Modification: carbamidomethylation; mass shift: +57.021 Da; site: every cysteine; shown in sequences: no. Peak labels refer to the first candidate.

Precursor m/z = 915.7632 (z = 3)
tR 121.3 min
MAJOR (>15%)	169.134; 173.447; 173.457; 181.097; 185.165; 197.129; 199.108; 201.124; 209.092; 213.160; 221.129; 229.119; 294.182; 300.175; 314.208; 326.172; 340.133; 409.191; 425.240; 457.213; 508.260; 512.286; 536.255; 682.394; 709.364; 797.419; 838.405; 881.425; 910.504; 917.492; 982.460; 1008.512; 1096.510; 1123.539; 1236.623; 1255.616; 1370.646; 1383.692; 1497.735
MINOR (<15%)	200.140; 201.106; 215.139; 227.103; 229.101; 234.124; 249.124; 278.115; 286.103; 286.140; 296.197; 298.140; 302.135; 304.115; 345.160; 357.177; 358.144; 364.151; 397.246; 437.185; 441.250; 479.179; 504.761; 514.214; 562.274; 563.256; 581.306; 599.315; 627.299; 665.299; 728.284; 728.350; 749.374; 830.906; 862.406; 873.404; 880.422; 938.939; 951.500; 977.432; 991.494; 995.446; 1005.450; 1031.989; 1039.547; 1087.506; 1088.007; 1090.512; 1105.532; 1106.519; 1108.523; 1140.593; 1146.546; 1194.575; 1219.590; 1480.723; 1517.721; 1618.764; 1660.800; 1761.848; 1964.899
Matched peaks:
581.306 → y4
709.364 → y5 +Q
838.405 → y6 +E
1008.512 → y8 +GL
504.761 → y8²⁺
1123.539 → y9 +D
562.274 → y9²⁺
1236.623 → y10 +L
1383.692 → y11 +F
1497.735 → y12 +N
749.374 → y12²⁺
1660.800 → y13 +Y
830.906 → y13²⁺
1761.848 → y14 +T
881.425 → y14²⁺
938.939 → y15²⁺ +D
982.460 → y16²⁺ +S
1031.989 → y17²⁺ +V
1096.510 → y18²⁺ +E
1194.575 → y20²⁺ +PV
227.103 → b2 +EP
358.144 → b3 +M
991.494 → y8-NH3
1105.532 → y9-H2O
1106.519 → y9-NH3
1219.590 → y10-NH3
1087.506 → y18-H2O²⁺
1088.007 → y18-NH3²⁺
209.092 → b2-H2O
340.133 → b3-H2O
437.185 → b4-H2O
536.255 → b5-H2O
665.299 → b6-H2O
199.108 → a2
286.103 → int(SDT-H2O)
286.140 → int(LDG)
302.135 → int(VSD)
304.115 → int(SDT)
326.172 → int(PVE)
425.240 → int(PVEV)
457.213 → int(MPVE)
563.256 → int(QRYD)
627.299 → int(PVEVSD)
Best match: EPMPVEVSDTYNFLDGLEQRYDK [very high]
Modified residues: none; Elemental formula: C121H181N29O42S; Calculated monoisotopic mass: 2744.2640 Da; Share of listed intensity explained: 46%; Backbone bonds with an ion: 16 of 22; Protein match: Fusobacterium outer membrane protein family (HMPREF0397_1154, D5RD69); Protein positions: 1583-1605; Organism: Fusobacterium nucleatum; Stretches of unproven order: E1-P2, P4-V5, G16-L17, R20-K23

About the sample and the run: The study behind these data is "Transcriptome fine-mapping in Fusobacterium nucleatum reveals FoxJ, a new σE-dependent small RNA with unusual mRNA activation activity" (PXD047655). The sample is from Fusobacterium nucleatum subsp. nucleatum ATCC 23726. Sample details: strain: ATCC 23726; material: cells; genome: NZ_CP028109.1. Protein digestion was performed with trypsin. Which instrument and fragmentation? Orbitrap Fusion and HCD.